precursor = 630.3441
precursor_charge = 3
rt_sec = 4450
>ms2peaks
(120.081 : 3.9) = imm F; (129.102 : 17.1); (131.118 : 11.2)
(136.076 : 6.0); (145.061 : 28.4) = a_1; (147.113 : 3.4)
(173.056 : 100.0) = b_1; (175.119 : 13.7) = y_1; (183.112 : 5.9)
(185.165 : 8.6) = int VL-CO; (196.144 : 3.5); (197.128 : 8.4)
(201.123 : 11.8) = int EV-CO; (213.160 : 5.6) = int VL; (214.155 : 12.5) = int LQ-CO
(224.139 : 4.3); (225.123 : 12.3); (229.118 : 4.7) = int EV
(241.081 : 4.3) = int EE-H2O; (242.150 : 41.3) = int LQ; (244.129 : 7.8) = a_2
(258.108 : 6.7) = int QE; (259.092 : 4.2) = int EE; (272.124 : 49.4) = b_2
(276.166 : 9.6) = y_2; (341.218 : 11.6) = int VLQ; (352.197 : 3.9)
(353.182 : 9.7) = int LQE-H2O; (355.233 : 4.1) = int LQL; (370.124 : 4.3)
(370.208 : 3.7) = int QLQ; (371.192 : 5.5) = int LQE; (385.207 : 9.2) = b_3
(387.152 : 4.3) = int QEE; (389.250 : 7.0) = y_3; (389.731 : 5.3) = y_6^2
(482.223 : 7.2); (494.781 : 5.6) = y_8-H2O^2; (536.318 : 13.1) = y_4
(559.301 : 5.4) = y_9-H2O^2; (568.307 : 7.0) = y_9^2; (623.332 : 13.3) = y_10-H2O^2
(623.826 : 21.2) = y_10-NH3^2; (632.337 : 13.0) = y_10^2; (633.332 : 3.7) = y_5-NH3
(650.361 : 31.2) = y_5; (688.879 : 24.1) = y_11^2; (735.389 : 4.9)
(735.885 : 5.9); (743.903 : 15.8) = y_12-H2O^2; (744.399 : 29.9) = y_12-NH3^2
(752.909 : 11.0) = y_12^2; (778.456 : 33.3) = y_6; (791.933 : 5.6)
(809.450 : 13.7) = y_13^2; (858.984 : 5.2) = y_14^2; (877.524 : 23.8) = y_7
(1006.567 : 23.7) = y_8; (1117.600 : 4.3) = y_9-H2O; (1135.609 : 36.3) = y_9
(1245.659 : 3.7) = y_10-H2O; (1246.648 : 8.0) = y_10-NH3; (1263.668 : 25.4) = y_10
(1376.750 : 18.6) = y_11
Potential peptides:
- (carb)-EVLQLQEEVKNFITR: very high
Formula: C83H137N23O27; Bond coverage: 14 of 14; Protein match: Small ribosomal subunit protein mS26 (MRPS26, Q9BYN8); Protein positions: 156-170; Precursor neutral mass: 1888.010 Da

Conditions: The sample analysed here came from Homo sapiens. Conditions of this sample: clinical group: histologically normal; time: fetal; material: testis; extract: basic reversed-phase peptide fractionation; method: basic reversed-phase fractionation, LTQ Orbitrap Elite; fraction: 23. Proteolysis: trypsin. These are HCD spectra.